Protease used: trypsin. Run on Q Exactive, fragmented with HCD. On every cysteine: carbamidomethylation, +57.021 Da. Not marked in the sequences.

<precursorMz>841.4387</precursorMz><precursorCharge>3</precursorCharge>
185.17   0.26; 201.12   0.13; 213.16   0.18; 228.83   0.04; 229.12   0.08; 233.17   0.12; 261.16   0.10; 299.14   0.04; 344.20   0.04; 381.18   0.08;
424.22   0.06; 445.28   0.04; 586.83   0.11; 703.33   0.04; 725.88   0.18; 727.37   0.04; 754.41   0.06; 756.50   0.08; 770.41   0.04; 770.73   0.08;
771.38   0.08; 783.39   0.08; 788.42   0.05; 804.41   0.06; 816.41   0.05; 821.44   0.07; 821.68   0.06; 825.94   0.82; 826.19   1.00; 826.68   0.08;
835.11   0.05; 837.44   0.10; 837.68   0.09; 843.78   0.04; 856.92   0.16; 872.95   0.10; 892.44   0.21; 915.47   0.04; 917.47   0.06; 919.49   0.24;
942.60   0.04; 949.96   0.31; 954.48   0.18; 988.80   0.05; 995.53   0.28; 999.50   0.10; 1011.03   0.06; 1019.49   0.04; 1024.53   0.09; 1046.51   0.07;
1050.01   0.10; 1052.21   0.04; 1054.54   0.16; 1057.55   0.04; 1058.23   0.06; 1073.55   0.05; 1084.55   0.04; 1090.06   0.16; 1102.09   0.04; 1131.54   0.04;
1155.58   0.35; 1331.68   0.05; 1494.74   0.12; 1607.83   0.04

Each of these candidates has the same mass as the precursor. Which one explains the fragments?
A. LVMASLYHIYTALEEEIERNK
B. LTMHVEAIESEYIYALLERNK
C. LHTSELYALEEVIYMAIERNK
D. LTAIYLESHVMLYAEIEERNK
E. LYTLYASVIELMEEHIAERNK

Answer: A

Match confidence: 99%
Identified fragments:
- 1155.58: y19++
- 185.17: a2
- 213.16: b2
- 954.48: y15++
- 1054.54: y17++
- 1090.06: y18++
- 1494.74: y12
- 261.16: y2
- 872.95: y14++
- 1046.51: y8
- 1011.03: y16++
- 917.47: y7
- 804.41: y13++
- 1331.68: y11
- 788.42: y6
- 770.41: y6-H2O
- 1607.83: y13
- 344.20: b3
- 915.47: b8